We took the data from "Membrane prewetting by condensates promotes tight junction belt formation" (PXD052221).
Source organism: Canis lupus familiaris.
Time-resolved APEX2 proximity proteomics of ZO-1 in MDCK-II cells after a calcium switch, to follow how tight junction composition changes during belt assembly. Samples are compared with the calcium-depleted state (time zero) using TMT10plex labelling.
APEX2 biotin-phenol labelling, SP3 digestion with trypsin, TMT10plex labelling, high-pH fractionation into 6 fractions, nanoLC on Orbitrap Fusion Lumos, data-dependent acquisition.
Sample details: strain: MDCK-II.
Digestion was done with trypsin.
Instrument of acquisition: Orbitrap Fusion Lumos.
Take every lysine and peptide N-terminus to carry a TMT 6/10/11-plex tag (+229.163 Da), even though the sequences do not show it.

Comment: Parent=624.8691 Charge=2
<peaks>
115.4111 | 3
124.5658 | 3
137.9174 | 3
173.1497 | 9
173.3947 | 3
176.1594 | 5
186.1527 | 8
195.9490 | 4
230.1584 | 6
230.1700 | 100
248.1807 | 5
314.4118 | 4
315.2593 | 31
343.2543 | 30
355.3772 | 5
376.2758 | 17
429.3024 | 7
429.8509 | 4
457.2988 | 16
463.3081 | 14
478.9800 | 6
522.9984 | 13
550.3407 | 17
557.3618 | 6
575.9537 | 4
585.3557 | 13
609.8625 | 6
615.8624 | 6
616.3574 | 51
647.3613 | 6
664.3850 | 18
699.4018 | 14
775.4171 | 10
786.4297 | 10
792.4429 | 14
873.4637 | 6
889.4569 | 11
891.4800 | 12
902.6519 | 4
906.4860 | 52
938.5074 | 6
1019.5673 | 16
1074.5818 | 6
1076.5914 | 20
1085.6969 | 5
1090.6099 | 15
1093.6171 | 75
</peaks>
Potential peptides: {"INQNSSK": "99%"}
Formula: C47[13C]8H95N13[15N]2O17
Error: -0.2 ppm
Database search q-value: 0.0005
Precursor neutral mass: 1247.724 Da
Order not shown by the fragments: none
Annotated peaks:
ion	m/z
y1+	376.2758
y2+	463.3081
y3+	550.3407
y4+	664.3850
y5+	792.4429
y6+	906.4860
b1+	343.2543
b2+	457.2988
b3+	585.3557
b4+	699.4018
b5+	786.4297
b6+	873.4637
y4-NH3+	647.3613
y5-NH3+	775.4171
y6-NH3+	889.4569
a1+	315.2593
a2+	429.3024
a3+	557.3618
precursor-H2O++	615.8624
precursor-NH3++	616.3574
cleaved tag	230.1700